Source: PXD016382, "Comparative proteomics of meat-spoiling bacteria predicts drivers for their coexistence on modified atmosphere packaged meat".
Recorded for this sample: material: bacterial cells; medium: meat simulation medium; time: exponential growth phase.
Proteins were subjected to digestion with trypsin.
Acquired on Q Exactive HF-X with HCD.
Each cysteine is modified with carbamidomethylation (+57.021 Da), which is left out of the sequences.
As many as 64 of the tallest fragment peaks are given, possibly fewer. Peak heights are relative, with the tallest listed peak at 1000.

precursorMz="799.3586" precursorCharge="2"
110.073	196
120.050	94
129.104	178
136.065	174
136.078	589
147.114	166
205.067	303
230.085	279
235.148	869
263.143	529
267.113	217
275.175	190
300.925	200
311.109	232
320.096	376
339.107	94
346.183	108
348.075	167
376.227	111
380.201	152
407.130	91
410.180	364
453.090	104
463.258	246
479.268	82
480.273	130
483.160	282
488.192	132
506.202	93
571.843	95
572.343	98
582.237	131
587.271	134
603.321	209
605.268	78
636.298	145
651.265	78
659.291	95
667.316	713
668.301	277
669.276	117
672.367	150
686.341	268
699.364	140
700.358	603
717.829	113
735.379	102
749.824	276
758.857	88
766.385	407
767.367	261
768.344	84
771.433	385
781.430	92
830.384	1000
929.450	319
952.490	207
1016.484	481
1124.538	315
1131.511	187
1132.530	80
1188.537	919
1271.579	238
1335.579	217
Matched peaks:
830.38	y8
1188.54	y12
235.15	a2
667.32	y7
136.08	Y immonium
263.14	b2
1016.48	y10
766.39	y8-CH4SO
320.10	int. M[Oxidation]GD
410.18	b3
929.45	y9
1124.54	y12-CH4SO
205.07	int. M[Oxidation]G
483.16	int. YM[Oxidation]GD
749.82	y14²⁺
463.26	y5
1271.58	y13-CH4SO
311.11	int. YM[Oxidation]
1335.58	y13
603.32	y7-CH4SO
952.49	y10-CH4SO
275.18	y3
1131.51	y11
129.10	y1-H2O
147.11	y1
582.24	b5
717.83	y14-CH4SO²⁺
376.23	y4
346.18	b3-CH4SO
659.29	y13-H2O²⁺
407.13	int. M[Oxidation]GDS
605.27	b6-CH4SO
Candidate: VYM[Oxidation]GDSVYGM[Oxidation]STGAK [99%]
Mods: oxidation on M3 and oxidation on M10; Molecular formula: C67H104N16O25S2; Theoretical neutral mass: 1596.6800 Da; Precursor error: +14.2 ppm; Explained intensity: 66%; Backbone bonds with an ion: 12 of 14; Neutral mass: 1596.703 Da